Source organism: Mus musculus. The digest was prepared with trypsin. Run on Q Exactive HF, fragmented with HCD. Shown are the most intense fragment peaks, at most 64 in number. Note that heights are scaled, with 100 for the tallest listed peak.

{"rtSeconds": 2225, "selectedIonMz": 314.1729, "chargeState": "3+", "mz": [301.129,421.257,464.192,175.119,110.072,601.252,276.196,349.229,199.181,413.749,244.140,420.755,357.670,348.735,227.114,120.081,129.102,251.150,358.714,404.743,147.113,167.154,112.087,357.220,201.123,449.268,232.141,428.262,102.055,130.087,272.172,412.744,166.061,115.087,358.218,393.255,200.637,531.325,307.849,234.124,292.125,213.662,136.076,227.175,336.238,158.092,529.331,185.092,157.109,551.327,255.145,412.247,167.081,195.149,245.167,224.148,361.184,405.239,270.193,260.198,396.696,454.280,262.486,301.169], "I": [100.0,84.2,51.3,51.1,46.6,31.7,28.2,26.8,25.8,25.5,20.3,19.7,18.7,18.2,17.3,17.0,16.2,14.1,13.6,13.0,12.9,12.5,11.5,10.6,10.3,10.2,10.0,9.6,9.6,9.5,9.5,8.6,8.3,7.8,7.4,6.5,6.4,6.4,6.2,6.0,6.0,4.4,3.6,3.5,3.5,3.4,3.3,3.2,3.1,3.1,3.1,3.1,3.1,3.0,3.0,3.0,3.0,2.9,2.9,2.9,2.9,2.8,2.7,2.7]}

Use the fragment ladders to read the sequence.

The precursor m/z of 314.1729 at charge 3+ translates to a neutral mass of 939.497 Da.

Here is the y series, read from the C-terminus and starting from water plus a proton (19.018):
y1 175.119: +156.101 = R
y2 232.141: +57.022 = G
y3 361.184: +129.043 = E
y4 464.192: +103.008 = C
y5 601.252: +137.060 = H
The last y ion falls 339.25 short of MH+, which corresponds to unidentified residues

Sequence with mass gaps: <gap 339.25>HCEGR.

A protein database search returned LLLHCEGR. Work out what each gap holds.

The gap of 339.25 is LLL, calculated 339.252.
The peptide's calculated mass is 939.496 Da.

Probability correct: 0.99
Identified fragments: 102.06 is Imm-E | 110.07 is Imm-H | 112.09 is Imm-R-NH3 | 157.11 is y1-H2O | 158.09 is y1-NH3 | 175.12 is y1 | 199.18 is a2 | 227.18 is b2 | 232.14 is y2 | 292.13 is y5-H2O++ | 301.13 is y5++ | 357.67 is y6++ | 361.18 is y3 | 464.19 is y4 | 601.25 is y5